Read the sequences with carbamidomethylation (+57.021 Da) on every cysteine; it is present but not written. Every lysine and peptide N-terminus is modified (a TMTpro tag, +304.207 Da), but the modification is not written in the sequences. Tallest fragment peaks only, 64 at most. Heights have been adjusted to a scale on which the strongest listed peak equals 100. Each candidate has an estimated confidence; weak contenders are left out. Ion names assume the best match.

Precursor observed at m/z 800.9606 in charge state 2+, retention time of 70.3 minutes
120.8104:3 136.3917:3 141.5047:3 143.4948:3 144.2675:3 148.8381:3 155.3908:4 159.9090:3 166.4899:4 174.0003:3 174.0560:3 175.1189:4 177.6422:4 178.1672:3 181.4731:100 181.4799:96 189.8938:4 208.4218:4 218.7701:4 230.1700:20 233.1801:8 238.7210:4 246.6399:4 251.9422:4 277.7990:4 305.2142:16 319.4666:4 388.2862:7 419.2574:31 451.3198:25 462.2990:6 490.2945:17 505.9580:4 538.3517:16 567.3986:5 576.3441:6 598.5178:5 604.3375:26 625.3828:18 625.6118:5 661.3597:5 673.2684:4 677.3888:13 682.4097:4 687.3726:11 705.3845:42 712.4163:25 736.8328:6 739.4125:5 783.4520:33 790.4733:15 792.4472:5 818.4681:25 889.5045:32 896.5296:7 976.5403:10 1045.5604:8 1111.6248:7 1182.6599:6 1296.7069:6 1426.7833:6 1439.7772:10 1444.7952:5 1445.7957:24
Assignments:
ion	m/z
whole tag	305.2142
b1	419.2574
y1	451.3198
a2	462.2990
b2	490.2945
y2	538.3517
a3	576.3441
b3	604.3375
y3	625.3828
a4	677.3888
b4-18	687.3726
b4	705.3845
y4	712.4163
y5	783.4520
a5	790.4733
precursor-17^2	792.4472
b5	818.4681
b6	889.5045
y6	896.5296
b7	976.5403
b8-18	1045.5604
y8	1111.6248
y9	1182.6599
Top hit: NANTIASSSK (prob. 99%)
Modified residues: only the fixed ones
Elemental formula: C55[13C]14H119N15[15N]4O23
Monoisotopic mass: 1599.9077 Da
Precursor error: -0.7 ppm
Share of listed intensity explained: 50%
Bond coverage: 9 of 9
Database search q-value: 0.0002
Taxon: Mus musculus
Neutral mass: 1599.907 Da

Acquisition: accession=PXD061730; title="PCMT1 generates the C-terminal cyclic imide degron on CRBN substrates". Species listed for the study: Homo sapiens and Mus musculus. The study tests whether the enzyme PCMT1 forms the C-terminal cyclic imide degron recognised by cereblon (CRBN), and how PCMT1 and CRBN regulate substrates such as GLUL and PPA1. The deposited runs are high-pH fractions of one TMT-multiplexed proteome of hippocampus from wild-type and Crbn knockout mice, with 4 mice per genotype. Urea lysis, reduction and alkylation, methanol-chloroform precipitation, Lys-C/trypsin digestion, TMTpro 16-plex labelling, high-pH reverse-phase fractionation into 20 pooled fractions, LC-MS/MS on an Orbitrap Eclipse. The proteins were cleaved with trypsin. Peptides were fragmented with HCD and the spectra were recorded on Orbitrap Eclipse.